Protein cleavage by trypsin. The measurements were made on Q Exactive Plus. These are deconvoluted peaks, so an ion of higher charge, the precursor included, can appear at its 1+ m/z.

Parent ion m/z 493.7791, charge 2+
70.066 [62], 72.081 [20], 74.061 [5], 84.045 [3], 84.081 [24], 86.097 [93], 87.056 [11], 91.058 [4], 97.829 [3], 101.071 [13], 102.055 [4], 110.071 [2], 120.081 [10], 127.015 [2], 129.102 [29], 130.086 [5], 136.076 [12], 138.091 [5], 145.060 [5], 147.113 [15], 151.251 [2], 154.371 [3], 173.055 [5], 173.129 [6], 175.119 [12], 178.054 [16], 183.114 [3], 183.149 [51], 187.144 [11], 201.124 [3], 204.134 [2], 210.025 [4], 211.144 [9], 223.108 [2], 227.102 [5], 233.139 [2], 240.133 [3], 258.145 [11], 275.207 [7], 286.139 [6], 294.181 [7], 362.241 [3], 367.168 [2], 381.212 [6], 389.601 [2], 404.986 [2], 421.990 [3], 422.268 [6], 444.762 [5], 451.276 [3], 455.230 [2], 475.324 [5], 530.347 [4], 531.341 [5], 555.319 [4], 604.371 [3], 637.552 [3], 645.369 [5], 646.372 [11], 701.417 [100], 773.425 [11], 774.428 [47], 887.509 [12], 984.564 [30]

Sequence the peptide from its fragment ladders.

Neutral precursor mass: 985.544 Da, from m/z 493.7791 at charge 2+.

y series (read from the C-terminus; start 19.018, water plus a proton):
y1 147.113: +128.095 = K
y2 275.207: +128.094 = K
y3 362.241: +87.034 = S
y4 475.324: +113.083 = L/I
y5 604.371: +129.047 = E
y6 701.417: +97.046 = P
Beyond the last y ion, up to the whole peptide (MH+): 285.13 = a gap that fits E + R, or V + W (order open)

Here is the b series, read from the N-terminus and starting from a proton (1.007):
b2 173.055: +172.048 = a gap that fits D + G (order open)
b3 286.139: +113.084 = L/I

What the steps support is [172.048 Da]LPELSKK; they leave the rest open. L stands for leucine or isoleucine, which have the same mass.

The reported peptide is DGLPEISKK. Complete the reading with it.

- DG: calculated 172.048, observed 172.048
The peptide's calculated mass is 985.544 Da.

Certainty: secure, 99%
Annotated peaks: {"y6": 701.417, "immonium L/I": 86.097, "immonium P": 70.066, "internal LP-28": 183.149, "y1-18": 129.102, "immonium K-17": 84.081, "y1": 147.113, "a3": 258.145, "internal LP": 211.144, "y2": 275.207, "b3": 286.139, "internal IS-28": 173.129, "a2": 145.060, "b2": 173.055, "y1-17": 130.086, "internal PE": 227.102, "y4": 475.324, "immonium E": 102.055, "immonium E-18": 84.045, "internal IS-18": 183.114, "y5": 604.371, "internal IS": 201.124, "y3": 362.241}